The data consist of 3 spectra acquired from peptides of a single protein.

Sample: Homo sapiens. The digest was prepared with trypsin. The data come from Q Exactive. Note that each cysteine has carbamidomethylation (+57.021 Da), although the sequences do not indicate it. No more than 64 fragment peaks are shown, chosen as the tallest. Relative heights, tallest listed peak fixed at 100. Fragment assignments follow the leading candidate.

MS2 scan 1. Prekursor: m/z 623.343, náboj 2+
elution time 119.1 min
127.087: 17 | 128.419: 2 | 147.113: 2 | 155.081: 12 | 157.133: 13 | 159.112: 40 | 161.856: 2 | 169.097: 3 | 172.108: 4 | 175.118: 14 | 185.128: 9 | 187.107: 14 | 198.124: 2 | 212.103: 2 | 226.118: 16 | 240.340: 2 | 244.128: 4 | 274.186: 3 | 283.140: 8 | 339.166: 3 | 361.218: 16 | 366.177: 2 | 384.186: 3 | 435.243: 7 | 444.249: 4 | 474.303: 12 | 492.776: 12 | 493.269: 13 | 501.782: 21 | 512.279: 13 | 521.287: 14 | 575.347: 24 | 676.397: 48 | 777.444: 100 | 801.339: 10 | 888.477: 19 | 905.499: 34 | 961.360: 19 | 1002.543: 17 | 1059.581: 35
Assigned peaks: y7 (777.444) | y6 (676.397) | a2 (159.112) | y10 (1059.581) | y8 (905.499) | y5 (575.347) | y9 2+ (501.782) | y8-NH3 (888.477) | GP-CO internal (127.087) | y9 (1002.543) | b3-H2O (226.118) | y3 (361.218) | b2 (187.107) | y10-H2O 2+ (521.287) | y1 (175.118) | y9-NH3 2+ (493.269) | y4 (474.303) | y9-H2O 2+ (492.776) | GP internal (155.081) | GPQ internal (283.140) | b3 (244.128) | y8-H2O 2+ (444.249) | GPQT internal (384.186) | y2 (274.186) | b2-H2O (169.097)
Putative peptide: SVGPQTTTLSVR
Probability: 99%

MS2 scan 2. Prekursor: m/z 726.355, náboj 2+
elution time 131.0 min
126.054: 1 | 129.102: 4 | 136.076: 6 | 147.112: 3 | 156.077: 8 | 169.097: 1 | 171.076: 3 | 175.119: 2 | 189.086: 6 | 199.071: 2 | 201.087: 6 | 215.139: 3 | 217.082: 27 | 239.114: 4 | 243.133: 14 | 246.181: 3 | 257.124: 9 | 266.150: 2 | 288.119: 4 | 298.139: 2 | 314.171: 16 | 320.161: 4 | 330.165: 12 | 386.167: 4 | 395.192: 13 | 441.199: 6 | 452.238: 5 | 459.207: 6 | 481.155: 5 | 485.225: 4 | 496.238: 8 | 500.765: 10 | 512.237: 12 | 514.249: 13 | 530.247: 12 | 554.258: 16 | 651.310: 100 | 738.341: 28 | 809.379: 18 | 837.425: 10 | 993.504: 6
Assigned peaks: y6 (651.310) | y7 (738.341) | b2 (217.082) | y8 (809.379) | LEA internal (314.171) | y5 (554.258) | EL internal (243.133) | PPAE internal (395.192) | b3 (330.165) | b5-H2O (512.237) | b5 (530.247) | y2 (257.124) | y1 (156.077) | PPAET internal (496.238) | a2 (189.086) | y10 (993.504) | b4 (459.207) | b4-H2O (441.199) | EA internal (201.087) | y2-H2O (239.114) | y3 (386.167) | EL-CO internal (215.139) | PPA internal (266.150) | PAE internal (298.139) | b2-H2O (199.071) | PA internal (169.097)
Putative peptide: SELEAIASPPAETH
Probability: 99%

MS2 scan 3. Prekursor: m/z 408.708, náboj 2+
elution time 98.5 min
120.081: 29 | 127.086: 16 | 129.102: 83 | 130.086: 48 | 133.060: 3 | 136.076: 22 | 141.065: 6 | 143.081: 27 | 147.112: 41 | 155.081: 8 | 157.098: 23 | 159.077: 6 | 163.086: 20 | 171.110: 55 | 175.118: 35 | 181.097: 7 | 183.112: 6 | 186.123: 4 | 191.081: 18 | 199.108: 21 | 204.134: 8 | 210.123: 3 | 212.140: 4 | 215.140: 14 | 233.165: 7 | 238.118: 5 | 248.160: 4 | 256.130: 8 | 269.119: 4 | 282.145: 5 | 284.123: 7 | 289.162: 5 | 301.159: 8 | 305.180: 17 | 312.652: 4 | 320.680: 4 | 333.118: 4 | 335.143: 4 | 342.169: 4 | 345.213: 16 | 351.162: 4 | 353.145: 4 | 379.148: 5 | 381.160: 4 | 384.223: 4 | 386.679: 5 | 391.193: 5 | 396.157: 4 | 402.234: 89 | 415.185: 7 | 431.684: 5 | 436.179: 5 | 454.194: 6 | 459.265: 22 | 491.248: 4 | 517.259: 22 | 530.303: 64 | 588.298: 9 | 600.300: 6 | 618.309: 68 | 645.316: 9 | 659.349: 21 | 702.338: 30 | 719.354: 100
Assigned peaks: y7 (719.354) | y4 (402.234) | y1-H2O (129.102) | y6 (618.309) | a2 (171.110) | y1-NH3 (130.086) | y1 (147.112) | y7-NH3 (702.338) | y5 (517.259) | b2 (199.108) | GP-CO internal (127.086) | y3 (345.213) | GP internal (155.081) | GPT internal (256.130) | b2-H2O (181.097) | b4 (415.185) | y6-H2O (600.300) | b5-H2O (454.194) | b3-H2O (282.145) | GPT-H2O internal (238.118) | y2 (248.160) | y4-H2O (384.223)
Putative peptide: PTTDGPTK
Probability: 99%

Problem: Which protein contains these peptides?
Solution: Collagen alpha-1(XII) chain (COL12A1, Q99715).